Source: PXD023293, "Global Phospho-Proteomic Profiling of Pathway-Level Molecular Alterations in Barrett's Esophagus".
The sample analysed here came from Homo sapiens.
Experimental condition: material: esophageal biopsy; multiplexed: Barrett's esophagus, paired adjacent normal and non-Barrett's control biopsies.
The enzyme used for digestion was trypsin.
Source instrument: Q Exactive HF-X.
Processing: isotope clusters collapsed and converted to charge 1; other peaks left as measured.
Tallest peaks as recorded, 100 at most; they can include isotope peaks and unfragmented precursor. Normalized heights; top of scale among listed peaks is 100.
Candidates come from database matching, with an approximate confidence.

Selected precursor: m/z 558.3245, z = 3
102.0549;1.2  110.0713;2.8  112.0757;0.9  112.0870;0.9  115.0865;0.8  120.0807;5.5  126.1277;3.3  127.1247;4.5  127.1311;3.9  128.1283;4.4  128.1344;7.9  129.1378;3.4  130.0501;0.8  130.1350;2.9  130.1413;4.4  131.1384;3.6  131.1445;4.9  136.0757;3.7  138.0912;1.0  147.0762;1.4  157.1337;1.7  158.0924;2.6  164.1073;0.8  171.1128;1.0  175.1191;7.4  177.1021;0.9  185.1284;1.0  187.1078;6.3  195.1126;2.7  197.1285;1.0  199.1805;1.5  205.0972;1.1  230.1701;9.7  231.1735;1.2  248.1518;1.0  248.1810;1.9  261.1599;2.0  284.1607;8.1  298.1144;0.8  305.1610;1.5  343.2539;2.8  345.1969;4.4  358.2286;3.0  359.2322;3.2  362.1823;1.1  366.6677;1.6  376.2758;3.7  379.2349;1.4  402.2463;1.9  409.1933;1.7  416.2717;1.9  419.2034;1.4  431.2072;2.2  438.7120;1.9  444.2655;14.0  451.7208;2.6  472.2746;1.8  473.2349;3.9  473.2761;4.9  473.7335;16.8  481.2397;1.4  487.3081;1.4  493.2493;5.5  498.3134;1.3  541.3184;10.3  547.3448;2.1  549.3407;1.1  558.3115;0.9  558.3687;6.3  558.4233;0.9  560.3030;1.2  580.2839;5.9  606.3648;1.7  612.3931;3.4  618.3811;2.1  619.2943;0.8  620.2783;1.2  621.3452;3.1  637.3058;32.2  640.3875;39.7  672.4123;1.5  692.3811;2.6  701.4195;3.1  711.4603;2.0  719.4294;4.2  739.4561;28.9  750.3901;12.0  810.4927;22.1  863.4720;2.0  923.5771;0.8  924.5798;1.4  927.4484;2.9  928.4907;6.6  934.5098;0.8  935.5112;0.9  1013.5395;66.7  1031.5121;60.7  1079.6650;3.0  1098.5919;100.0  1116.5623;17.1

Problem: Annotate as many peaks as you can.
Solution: 112.0870 imm R-NH3; 120.0807 imm F; 126.1277 reporter; 127.1247 reporter; 127.1311 reporter; 128.1283 reporter; 128.1344 reporter; 129.1378 reporter; 130.1350 reporter; 130.1413 reporter; 131.1384 reporter; 131.1445 reporter; 158.0924 y1-NH3; 175.1191 y1; 230.1701 whole tag; 231.1735 whole tag 13C; 305.1610 y2-NH3; 345.1969 b1; 362.1823 y3-NH3; 416.2717 a2; 419.2034 y4-NH3; 444.2655 b2; 493.2493 y5; 541.3184 b3; 580.2839 y6; 612.3931 a4; 619.2943 y7-H2O; 620.2783 y7-NH3; 637.3058 y7; 640.3875 b4; 711.4603 a5; 739.4561 b5; 750.3901 y8; 810.4927 b6; 863.4720 y9; 923.5771 b7; 934.5098 y10; 935.5112 y10 13C

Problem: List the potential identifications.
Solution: [+229.1629]-DVPVVAILGSGGGFR, high

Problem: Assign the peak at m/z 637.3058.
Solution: The m/z 637.3058 peak is y7, meaning the last 7 residues (GSGGGFR), charge 1+.

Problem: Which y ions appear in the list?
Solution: y1, y5, y6, y7, y8, y9 and y10.

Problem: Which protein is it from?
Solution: Cytosolic phospholipase A2 (PLA2G4A, P47712), residues 186 to 200.